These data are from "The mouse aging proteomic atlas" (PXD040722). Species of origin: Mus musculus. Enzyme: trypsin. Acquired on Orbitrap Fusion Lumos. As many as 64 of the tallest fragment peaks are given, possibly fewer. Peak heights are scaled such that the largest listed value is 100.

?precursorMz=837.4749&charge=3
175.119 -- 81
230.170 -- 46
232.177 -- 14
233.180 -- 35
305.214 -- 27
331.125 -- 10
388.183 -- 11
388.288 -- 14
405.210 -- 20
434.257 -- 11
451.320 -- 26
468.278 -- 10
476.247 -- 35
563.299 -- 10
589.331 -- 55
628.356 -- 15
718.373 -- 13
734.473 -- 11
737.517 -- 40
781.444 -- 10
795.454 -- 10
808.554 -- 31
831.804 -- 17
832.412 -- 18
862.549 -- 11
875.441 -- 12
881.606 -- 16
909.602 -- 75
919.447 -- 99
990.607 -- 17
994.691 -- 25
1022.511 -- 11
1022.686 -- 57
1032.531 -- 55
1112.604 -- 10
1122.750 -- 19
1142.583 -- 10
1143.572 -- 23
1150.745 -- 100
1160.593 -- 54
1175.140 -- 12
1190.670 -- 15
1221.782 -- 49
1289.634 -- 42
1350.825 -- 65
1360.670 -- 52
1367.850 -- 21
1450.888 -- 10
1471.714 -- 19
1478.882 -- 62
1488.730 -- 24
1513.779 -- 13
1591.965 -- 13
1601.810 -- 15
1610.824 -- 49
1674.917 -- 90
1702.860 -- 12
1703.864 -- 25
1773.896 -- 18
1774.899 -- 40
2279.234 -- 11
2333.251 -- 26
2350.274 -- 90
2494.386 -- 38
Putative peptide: (+304.21)-K(+304.21)ATLQAEQLSNELATER
Confidence: 99%
PTMs: a TMTpro tag on the N-terminus and a TMTpro tag on K1; Calculated monoisotopic mass: 2509.3997 Da; Precursor mass error: +1.3 ppm; Share of listed intensity explained: 64%; From protein: Myosin-11 (Myh11, O08638); Organism: Mus musculus; Measured neutral mass: 2509.403 Da
Peak annotations:
175.119 y1
305.214 tag ion
331.125 int. SNE
388.183 y3-NH3
405.210 y3
476.247 y4
589.331 y5
718.373 y6
737.517 b1
808.554 b2
831.804 precursor-NH3+++
832.412 y7
881.606 a3
909.602 b3
919.447 y8
994.691 a4
1022.686 b4
1032.531 y9
1122.750 a5
1142.583 y10-H2O
1143.572 y10-NH3
1150.745 b5
1160.593 y10
1221.782 b6
1289.634 y11
1350.825 b7
1360.670 y12
1450.888 a8
1471.714 y13-NH3
1478.882 b8
1488.730 y13
1591.965 b9
1601.810 y14
1702.860 y15
1773.896 y16